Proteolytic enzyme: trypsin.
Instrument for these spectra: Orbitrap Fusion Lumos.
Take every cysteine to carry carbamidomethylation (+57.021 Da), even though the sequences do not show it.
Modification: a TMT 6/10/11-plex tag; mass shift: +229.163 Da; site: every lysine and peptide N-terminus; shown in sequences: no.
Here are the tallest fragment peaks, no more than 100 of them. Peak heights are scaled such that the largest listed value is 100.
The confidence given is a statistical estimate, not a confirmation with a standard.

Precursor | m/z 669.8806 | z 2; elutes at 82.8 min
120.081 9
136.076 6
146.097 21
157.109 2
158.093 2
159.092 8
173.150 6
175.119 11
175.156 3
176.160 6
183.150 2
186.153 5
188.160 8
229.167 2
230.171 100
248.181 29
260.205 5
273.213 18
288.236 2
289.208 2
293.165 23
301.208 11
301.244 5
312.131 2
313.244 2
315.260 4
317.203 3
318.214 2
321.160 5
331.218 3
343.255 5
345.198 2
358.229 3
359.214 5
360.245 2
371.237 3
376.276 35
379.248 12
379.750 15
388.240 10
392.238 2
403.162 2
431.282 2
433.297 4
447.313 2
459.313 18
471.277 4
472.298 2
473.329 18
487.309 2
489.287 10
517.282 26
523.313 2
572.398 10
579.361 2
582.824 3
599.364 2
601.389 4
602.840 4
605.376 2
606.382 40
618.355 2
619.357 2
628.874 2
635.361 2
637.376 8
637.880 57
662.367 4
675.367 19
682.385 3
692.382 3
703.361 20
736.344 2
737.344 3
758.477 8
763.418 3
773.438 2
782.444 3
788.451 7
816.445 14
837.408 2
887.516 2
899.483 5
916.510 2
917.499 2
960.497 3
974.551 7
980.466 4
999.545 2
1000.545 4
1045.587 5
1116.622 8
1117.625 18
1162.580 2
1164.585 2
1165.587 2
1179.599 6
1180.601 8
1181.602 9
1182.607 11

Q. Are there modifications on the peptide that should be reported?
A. Yes. Reportable: oxidation on M6.

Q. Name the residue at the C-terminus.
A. Lysine, written K.

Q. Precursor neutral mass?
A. Taking the proton mass 1.00728 off the m/z and then multiplying by 2 gives 1337.747 Da.

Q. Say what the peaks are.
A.
376.276 y1 +K
523.313 y2 +M[Oxidation]
301.208 b1 +A
388.240 b2 +S
517.282 b3 +E
703.361 b4 +W
816.445 b5 +L
459.313 y2-CH4SO
572.398 y3-CH4SO
758.477 y4-CH4SO
887.516 y5-CH4SO
974.551 y6-CH4SO
899.483 b6-CH4SO
273.213 a1
360.245 a2
489.287 a3
675.367 a4
788.451 a5
637.880 p-CH4SO^2+
159.092 immonium W
230.171 intact tag

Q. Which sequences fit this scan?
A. ASEWLM[Oxidation]K, very strong

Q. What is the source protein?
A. Myosin-14 (Myh14, Q6URW6), residues 611 to 617.

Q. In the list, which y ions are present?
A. y1 and y2.

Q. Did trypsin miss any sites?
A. No missed sites.